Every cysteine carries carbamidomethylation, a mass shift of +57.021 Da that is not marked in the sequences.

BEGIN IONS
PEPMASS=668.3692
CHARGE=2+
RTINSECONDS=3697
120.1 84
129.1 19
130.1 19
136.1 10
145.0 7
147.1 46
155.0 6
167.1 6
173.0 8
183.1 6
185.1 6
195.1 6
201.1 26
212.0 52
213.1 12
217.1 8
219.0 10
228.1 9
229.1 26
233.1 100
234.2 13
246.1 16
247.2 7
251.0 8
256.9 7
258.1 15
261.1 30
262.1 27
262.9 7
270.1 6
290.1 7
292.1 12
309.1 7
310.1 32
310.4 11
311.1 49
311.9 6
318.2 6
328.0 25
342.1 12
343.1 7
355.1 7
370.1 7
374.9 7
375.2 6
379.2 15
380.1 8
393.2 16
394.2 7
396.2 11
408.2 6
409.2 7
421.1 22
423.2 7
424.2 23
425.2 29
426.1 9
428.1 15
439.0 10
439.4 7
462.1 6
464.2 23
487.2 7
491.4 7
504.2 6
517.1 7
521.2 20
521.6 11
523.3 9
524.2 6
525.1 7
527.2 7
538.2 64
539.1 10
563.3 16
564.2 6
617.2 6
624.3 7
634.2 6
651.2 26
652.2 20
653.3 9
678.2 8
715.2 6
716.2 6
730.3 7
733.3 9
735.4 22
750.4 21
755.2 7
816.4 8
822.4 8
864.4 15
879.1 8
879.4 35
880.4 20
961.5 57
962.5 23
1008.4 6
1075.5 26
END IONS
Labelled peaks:
y1 147.1
y2 310.1
y3 439.0
y4 538.2
y5 651.2
y6 750.4
y7 864.4
y8 961.5
y9 1075.5
b2 261.1
b3 375.2
y1-H2O 129.1
y1-NH3 130.1
y2-H2O 292.1
y3-H2O 421.1
y4-NH3 521.2
b8-H2O 879.4
a2 233.1
imm F 120.1
imm Y 136.1
y4 isotope 539.1
b8-H2O isotope 880.4
y8 isotope 962.5
Peptide call: LFNPNVIVEYK (very strong, 99%)
Molecular formula: C64H98N14O17; Intensity explained: 45%; Neutral mass: 1334.724 Da

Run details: The digest was prepared with trypsin. Dissociation method: HCD. The fragment scans are low resolution (about ±0.5 m/z).